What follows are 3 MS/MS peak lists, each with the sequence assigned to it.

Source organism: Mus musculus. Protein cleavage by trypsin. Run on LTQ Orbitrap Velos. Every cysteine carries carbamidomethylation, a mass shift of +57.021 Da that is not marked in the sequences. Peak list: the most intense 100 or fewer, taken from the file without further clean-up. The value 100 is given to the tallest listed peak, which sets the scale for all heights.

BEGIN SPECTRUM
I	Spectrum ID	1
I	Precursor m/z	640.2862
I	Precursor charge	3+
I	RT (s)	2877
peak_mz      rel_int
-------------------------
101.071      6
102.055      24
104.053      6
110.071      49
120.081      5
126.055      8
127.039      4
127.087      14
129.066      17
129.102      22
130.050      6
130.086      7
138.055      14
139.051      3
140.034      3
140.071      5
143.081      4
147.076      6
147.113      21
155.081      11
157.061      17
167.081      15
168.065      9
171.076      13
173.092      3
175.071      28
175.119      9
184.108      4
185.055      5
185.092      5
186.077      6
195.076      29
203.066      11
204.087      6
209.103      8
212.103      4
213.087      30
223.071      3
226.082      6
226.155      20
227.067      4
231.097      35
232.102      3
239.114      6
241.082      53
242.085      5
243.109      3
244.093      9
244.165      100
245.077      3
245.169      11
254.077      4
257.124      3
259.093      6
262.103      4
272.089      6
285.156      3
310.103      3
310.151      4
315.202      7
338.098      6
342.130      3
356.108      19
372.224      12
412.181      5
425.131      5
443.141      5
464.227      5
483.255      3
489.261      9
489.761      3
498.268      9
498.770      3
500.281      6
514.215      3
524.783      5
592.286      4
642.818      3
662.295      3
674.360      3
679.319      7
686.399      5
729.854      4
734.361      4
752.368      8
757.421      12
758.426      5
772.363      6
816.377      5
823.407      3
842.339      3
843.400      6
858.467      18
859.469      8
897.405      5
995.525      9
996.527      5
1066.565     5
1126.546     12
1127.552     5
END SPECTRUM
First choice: EEDSSSSMAHTASVQGAPK - very high, 99%
Modifications: none; Mass error: -0.3 ppm; Protein's organism: Mus musculus; Measured neutral mass: 1917.837 Da
Assigned peaks: 147.113 (y1), 244.165 (y2), 315.202 (y3), 372.224 (y4), 500.281 (y5), 757.421 (y8), 858.467 (y9), 995.525 (y10), 498.268 (y10 2+), 1066.565 (y11), 642.818 (y13 2+), 729.854 (y15 2+), 259.093 (b2), 129.102 (y1-H2O), 130.086 (y1-NH3), 226.155 (y2-H2O), 483.255 (y5-NH3), 489.261 (y10-H2O 2+), 524.783 (y11-H2O 2+), 241.082 (b2-H2O), 356.108 (b3-H2O), 443.141 (b4-H2O), 102.055 (a1), 231.097 (a2), 129.066 (int GA), 147.076 (int SS-CO), 155.081 (int TA-H2O), 157.061 (int SS-H2O), 173.092 (int TA), 175.071 (int SS), 185.055 (int DS-H2O), 203.066 (int DS), 209.103 (int AH), 227.067 (int ED-H2O), 239.114 (int HT), 244.093 (int SSS-H2O), 245.077 (int ED), 257.124 (int QGA), 262.103 (int SSS), 285.156 (int VQG), 310.151 (int AHT), 101.071 (imm Q), 104.053 (imm M), 110.071 (imm H), 232.102 (a2 13C), 242.085 (b2-H2O 13C), 245.169 (y2 13C), 489.761 (y10-H2O 2+ 13C), 498.770 (y10 2+ 13C), 758.426 (y8 13C), 859.469 (y9 13C), 996.527 (y10 13C)

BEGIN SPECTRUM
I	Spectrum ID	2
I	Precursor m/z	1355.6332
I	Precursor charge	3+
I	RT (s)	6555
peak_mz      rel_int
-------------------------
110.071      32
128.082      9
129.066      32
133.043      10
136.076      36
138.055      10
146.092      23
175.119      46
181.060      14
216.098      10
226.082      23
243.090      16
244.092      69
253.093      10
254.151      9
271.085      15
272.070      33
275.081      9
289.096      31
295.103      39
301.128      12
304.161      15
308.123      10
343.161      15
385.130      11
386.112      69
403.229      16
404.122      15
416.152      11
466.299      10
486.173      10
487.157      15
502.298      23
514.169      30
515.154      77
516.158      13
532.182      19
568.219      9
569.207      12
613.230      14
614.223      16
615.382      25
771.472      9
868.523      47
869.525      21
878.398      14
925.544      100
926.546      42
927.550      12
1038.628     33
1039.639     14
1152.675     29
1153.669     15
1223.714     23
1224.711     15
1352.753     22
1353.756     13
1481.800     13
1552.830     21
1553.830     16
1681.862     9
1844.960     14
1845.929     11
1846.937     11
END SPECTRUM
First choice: QCNEVESGYYFTTLDHYIYEAEEANLGPGVIVVER - very high, 99%
Modifications: only the fixed ones; Mass error: -0.2 ppm; Protein's organism: Mus musculus; Measured neutral mass: 4063.878 Da
Assigned peaks: 175.119 (y1), 304.161 (y2), 403.229 (y3), 502.298 (y4), 615.382 (y5), 771.472 (y7), 868.523 (y8), 925.544 (y9), 1038.628 (y10), 1152.675 (y11), 1223.714 (y12), 1352.753 (y13), 1481.800 (y14), 1552.830 (y15), 1681.862 (y16), 289.096 (b2), 532.182 (b4), 271.085 (b2-H2O), 272.070 (b2-NH3), 385.130 (b3-H2O), 386.112 (b3-NH3), 514.169 (b4-H2O), 515.154 (b4-NH3), 614.223 (b5-NH3), 216.098 (int NE-CO), 226.082 (int NE-H2O), 244.092 (int NE), 253.093 (int DH), 254.151 (int PGV), 275.081 (int CN), 301.128 (int HY), 308.123 (int SGY), 343.161 (int NEV), 404.122 (int CNE), 466.299 (int PGVIV), 110.071 (imm H), 133.043 (imm C(cam)), 136.076 (imm Y), 516.158 (b4-NH3 13C), 869.525 (y8 13C), 926.546 (y9 13C), 927.550 (y9 13C2), 1039.639 (y10 13C), 1153.669 (y11 13C), 1224.711 (y12 13C), 1353.756 (y13 13C), 1553.830 (y15 13C)

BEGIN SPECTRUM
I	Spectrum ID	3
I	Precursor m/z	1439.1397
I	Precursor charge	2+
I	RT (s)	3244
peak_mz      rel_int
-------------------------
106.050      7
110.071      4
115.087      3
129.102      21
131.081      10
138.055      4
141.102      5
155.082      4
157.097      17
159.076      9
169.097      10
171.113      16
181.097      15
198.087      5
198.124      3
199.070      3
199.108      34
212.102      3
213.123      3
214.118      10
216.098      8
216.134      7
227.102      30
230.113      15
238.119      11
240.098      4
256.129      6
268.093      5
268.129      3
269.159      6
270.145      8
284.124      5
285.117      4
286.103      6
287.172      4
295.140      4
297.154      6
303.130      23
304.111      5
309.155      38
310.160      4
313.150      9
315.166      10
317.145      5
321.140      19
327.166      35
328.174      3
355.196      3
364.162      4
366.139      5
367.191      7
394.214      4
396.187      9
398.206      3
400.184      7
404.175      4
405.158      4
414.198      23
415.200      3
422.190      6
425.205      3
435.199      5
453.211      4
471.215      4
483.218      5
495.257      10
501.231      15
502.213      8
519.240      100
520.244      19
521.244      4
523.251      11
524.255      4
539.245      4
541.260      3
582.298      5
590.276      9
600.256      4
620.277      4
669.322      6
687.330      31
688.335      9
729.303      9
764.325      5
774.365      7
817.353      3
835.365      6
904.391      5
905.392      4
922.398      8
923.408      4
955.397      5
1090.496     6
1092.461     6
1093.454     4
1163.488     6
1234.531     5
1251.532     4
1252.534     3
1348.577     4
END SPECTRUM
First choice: GVGTPEPTNSAEEPEHAANGSASPAPTQSS - high, 90%
Modifications: none; Mass error: -1.7 ppm; Measured neutral mass: 2876.265 Da
Assigned peaks: 106.050 (y1), 321.140 (y3), 422.190 (y4), 519.240 (y5), 590.276 (y6), 687.330 (y7), 774.365 (y8), 157.097 (b2), 214.118 (b3), 315.166 (b4), 541.260 (b6), 303.130 (y3-H2O), 304.111 (y3-NH3), 404.175 (y4-H2O), 405.158 (y4-NH3), 501.231 (y5-H2O), 502.213 (y5-NH3), 669.322 (y7-H2O), 297.154 (b4-H2O), 523.251 (b6-H2O), 129.102 (a2), 287.172 (a4), 198.087 (int GSA-H2O), 216.098 (int GSA), 238.119 (int GTP-H2O), 256.129 (int GTP), 270.145 (int APT), 295.140 (int PTN-H2O), 309.155 (int PTQ-H2O), 313.150 (int PTN), 317.145 (int TQS), 327.166 (int PTQ), 355.196 (int VGTP), 364.162 (int PEH), 398.206 (int APTQ), 400.184 (int PTNS), 414.198 (int PTQS), 425.205 (int TPEP), 435.199 (int PEHA), 495.257 (int PAPTQ), 539.245 (int PEPTN), 620.277 (int PEHAAN), 110.071 (imm H), 310.160 (int PTQ-H2O 13C), 415.200 (int PTQS 13C), 520.244 (y5 13C), 521.244 (y5 13C2), 524.255 (b6-H2O 13C), 688.335 (y7 13C)